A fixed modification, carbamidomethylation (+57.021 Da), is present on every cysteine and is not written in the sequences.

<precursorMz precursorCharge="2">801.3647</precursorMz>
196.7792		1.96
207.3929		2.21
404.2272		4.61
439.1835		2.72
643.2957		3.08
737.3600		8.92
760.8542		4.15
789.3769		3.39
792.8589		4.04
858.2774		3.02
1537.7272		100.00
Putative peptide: RDTTISDFM[+15.9949]DQTR
Confidence: 60%
Other candidates: something unlisted - 40%
Labelled peaks: 404.2272: y3, 789.3769: b7, 792.8589: prec-17^2

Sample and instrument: Species in the dataset: Spodoptera frugiperda and Trichoplusia ni. Cleavage enzyme: trypsin. Fragment m/z values are singly charged equivalents where a charge could be assigned, and as recorded otherwise.